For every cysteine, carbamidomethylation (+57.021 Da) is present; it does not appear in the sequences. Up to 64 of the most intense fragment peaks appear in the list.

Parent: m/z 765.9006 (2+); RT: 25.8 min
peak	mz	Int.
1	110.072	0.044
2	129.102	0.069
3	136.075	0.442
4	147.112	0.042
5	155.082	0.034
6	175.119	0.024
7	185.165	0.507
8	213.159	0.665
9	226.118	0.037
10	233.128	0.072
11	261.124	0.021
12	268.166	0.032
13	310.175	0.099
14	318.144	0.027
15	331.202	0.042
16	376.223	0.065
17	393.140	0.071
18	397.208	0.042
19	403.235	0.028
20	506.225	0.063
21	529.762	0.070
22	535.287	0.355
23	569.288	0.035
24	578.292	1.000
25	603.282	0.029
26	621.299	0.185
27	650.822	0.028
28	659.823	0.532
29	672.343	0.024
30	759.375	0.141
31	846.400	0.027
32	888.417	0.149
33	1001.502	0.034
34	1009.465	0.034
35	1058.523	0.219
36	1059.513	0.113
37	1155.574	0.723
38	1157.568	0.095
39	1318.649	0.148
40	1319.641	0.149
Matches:
1) VIYPGLESHPQYK, 90%
2) VLYPGLESHPQYK, 10%
Mass alone cannot separate the I and L versions.
Elemental formula: C72H107N17O20 | Theoretical neutral mass: 1529.7878 Da | Explained intensity: 92%
Explained peaks (first sequence): 110.072 = Imm-H | 129.102 = y1-H2O | 136.075 = Imm-Y | 147.112 = y1 | 155.082 = internal PG | 185.165 = a2 | 213.159 = b2 | 226.118 = internal PQ | 233.128 = internal YP-CO | 261.124 = internal YP | 268.166 = internal PGL | 310.175 = y2 | 318.144 = internal YPG | 376.223 = b3 | 397.208 = internal PGLE | 529.762 = y9++ | 535.287 = y4 | 569.288 = y10-H2O++ | 578.292 = y10++ | 621.299 = internal PGLESH | 650.822 = y11-H2O++ | 659.823 = y11++ | 672.343 = y5 | 759.375 = y6 | 888.417 = y7 | 1001.502 = y8 | 1058.523 = y9 | 1155.574 = y10 | 1318.649 = y11 | 1319.641 = y11 13C

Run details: The sample analysed here came from Nezara viridula. Sample conditions: material: salivary glands; sex and stage: mature female; extract: soluble protein extract, trypsin digest. The digest was prepared with trypsin. These spectra were measured on Q Exactive Plus.